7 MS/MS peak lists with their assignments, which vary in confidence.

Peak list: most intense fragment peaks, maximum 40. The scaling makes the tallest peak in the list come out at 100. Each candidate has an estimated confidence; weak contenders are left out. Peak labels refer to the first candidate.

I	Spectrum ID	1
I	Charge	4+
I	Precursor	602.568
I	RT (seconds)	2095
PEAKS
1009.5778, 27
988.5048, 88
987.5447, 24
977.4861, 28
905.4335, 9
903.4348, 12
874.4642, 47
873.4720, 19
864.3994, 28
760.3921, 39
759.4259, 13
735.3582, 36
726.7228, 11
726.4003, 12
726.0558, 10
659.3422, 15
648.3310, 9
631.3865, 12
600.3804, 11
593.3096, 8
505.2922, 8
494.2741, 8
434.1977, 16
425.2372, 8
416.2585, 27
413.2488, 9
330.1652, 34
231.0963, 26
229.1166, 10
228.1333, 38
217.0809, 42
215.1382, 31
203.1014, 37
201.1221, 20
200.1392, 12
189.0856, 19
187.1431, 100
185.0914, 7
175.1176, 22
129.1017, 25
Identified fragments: y1 (175.1176), a2 (203.1014), b2 (231.0963), y8^2 (413.2488), y4 (416.2585), y10^2 (505.2922), y6 (600.3804), y20^3 (726.0558), y10 (1009.5778)
Top candidate: TEELQHM[+15.9949]ALEAKPSPQALGALR with an M+1 precursor (80%)
Observed mass: 2406.243 Da (M+1 peak)

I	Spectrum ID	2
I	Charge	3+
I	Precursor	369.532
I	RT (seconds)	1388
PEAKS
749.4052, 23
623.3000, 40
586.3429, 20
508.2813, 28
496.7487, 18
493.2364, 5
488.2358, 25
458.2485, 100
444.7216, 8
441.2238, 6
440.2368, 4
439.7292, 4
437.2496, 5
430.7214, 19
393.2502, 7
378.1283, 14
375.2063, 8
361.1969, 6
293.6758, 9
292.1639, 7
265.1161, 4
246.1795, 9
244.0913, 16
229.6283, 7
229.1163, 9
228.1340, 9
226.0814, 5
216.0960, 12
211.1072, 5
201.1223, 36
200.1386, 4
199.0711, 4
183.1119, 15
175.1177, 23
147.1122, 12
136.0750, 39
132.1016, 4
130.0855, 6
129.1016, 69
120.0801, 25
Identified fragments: imm. Y (136.0750), y1 (175.1177), a2 (200.1386), b2-17 (211.1072), internal NE-28 (216.0960), internal NE-18 (226.0814), b2 (228.1340), y3^2 (229.6283), internal NE (244.0913), internal YK (292.1639), y4^2 (293.6758), y2 (361.1969), y5^2 (375.2063), y6-18^2 (430.7214), y6^2 (439.7292), y3-18 (440.2368), y3-17 (441.2238), y3 (458.2485), y7-17^2 (488.2358), y7^2 (496.7487), y4 (586.3429), y5 (749.4052)
Top candidate: LNEYKPWR with an M+1 precursor (99%)
Monoisotopic mass: 1104.5716 Da | Share of listed intensity explained: 55% | Species: Caenorhabditis elegans | Observed mass: 1105.574 Da (M+1 peak) | Order taken from the database: none

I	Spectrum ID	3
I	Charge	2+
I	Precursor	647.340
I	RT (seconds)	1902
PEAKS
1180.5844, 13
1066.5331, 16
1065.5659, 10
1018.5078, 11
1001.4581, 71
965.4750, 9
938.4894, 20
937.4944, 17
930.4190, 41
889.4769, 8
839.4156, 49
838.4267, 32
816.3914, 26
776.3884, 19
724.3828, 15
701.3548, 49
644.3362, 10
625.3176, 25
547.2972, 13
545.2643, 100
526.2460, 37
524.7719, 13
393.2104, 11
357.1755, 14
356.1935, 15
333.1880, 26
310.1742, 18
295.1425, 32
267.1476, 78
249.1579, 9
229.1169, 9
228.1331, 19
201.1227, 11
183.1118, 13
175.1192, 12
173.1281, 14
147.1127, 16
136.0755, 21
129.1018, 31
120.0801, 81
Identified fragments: y1-18 (129.1018), imm. Y (136.0755), y1 (147.1127), a2 (201.1227), b2 (229.1169), y2 (310.1742), b3 (357.1755), y9-17^2 (524.7719), y4 (526.2460), y5 (625.3176), y6 (724.3828), y7 (838.4267), y8 (937.4944), y9 (1065.5659), y10 (1180.5844)
Top candidate: LN[+0.9840]QVNVVSEYK (60%) or LNQVN[+0.9840]VVSEYK (30%) or LNQ[+0.9840]VNVVSEYK (5%)
The doubt is over which residue is modified.
Observed mass: 1292.665 Da

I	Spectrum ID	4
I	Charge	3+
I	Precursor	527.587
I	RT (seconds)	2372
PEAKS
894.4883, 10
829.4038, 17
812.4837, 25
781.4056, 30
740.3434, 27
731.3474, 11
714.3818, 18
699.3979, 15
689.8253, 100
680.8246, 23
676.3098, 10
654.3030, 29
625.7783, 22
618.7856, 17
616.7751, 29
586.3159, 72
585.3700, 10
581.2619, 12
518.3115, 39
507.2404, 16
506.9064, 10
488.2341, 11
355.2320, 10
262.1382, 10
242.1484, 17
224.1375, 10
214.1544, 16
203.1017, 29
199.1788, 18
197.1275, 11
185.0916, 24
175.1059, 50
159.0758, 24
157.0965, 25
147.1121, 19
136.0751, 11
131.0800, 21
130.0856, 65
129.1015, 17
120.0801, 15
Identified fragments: y1-18 (129.1015), y1-17 (130.0856), y1 (147.1121), a2 (175.1059), b2-18 (185.0916), b2 (203.1017), internal AAV (242.1484), y2 (262.1382), internal AVAL (355.2320), y4 (488.2341), y11^2 (618.7856), y12^2 (654.3030), y13-18^2 (680.8246), y13^2 (689.8253), y14-18^2 (731.3474), y14^2 (740.3434)
Top candidate: TTAAVALVDVNPEDK with a calcium ion in place of two protons (+37.947 Da) (unlocalised) (90%)
Species: Caenorhabditis elegans | Observed mass: 1579.739 Da

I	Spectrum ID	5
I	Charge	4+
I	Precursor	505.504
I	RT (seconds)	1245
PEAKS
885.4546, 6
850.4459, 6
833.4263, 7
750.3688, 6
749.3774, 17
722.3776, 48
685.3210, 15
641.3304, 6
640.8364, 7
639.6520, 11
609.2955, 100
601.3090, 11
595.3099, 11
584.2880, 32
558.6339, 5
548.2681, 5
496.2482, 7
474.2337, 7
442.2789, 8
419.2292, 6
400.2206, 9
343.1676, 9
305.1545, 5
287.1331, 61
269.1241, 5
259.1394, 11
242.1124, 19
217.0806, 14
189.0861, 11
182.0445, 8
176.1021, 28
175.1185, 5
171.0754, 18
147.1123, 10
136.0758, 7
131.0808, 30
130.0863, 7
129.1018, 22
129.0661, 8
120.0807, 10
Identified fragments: y1-18 (129.1018), y1-17 (130.0863), y1 (147.1123), a2 (189.0861), b2 (217.0806), internal GQT-18 (269.1241), internal GQT (287.1331), y6^2 (343.1676), y4 (419.2292), y5 (548.2681), y11^2 (584.2880), y17^3 (601.3090), b12-17^2 (609.2955), y18^3 (639.6520), y12^2 (640.8364), y6 (685.3210), y14-17^2 (750.3688), b8-18 (833.4263), y8 (885.4546)
Top candidate: TDEGVHVLPGQTVHEGNTK with an M+1 precursor (99%)
Monoisotopic mass: 2016.9865 Da | Share of listed intensity explained: 56% | Species: Caenorhabditis elegans | Observed mass: 2017.987 Da (M+1 peak) | Order taken from the database: E3-V7, P9-Q11, T12-V13, G16-T18

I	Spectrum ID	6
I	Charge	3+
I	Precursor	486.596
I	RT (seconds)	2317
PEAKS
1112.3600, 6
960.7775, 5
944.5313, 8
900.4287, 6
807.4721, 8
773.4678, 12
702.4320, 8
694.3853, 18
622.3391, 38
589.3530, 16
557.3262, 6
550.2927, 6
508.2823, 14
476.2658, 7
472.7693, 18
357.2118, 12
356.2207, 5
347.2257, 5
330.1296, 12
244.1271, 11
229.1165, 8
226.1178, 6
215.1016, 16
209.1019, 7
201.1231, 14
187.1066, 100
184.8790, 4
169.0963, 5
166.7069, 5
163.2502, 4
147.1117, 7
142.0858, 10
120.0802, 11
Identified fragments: y1 (147.1117), a2 (187.1066), internal TV (201.1231), internal AH (209.1019), b2 (215.1016), y2-18 (226.1178), internal DL (229.1165), y2 (244.1271), b3 (330.1296), y3 (357.2118), y8^2 (472.7693), y9^2 (508.2823), y5 (557.3262), y11^2 (622.3391), y6 (694.3853), y7 (807.4721), y8 (944.5313)
Top candidate: DVDLAHIHTVIN[-17.0265]K (75%)
Observed mass: 1456.766 Da

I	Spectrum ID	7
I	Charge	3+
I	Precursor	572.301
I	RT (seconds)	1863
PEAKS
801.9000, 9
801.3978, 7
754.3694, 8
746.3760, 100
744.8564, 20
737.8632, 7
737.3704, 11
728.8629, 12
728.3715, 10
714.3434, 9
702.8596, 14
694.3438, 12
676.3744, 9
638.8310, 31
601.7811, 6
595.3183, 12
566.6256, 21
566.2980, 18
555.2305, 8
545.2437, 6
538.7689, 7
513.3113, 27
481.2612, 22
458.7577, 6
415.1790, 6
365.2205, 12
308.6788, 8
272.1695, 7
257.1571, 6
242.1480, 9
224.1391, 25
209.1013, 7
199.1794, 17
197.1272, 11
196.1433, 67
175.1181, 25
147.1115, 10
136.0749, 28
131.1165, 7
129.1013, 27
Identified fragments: imm. Y (136.0749), y1 (175.1181), b2-18 (224.1391), b2 (242.1480), y4^2 (257.1571), y7^2 (481.2612), y4 (513.3113), y8^2 (538.7689), parent-18^3 (566.2980), parent-17^3 (566.6256), y9^2 (595.3183), y10^2 (638.8310), y5 (676.3744), y11-17^2 (694.3438), y11^2 (702.8596), b12^2 (714.3434), y12-18^2 (728.3715), y12-17^2 (728.8629), y12^2 (737.3704), b7 (754.3694)
Top candidate: QLS[-18.0106]QSLDREYPQIR (85%)
Monoisotopic mass: 1713.8798 Da | Share of listed intensity explained: 47% | Species: Caenorhabditis elegans | Observed mass: 1713.881 Da | Order taken from the database: Q1-L2, R8-E9, P11-Q12

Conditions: Sample: Caenorhabditis elegans. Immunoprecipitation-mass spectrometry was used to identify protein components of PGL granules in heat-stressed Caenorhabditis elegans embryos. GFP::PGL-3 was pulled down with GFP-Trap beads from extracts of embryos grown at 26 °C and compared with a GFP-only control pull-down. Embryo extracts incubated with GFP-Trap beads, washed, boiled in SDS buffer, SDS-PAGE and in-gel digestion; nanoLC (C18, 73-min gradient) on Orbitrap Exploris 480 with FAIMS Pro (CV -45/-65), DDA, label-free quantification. Conditions of this sample: material: embryos; treatment: heat stress (26 °C); extract: GFP-Trap immunoprecipitation. Digest: trypsin. Acquisition details: instrument Orbitrap Exploris 480, fragmentation HCD.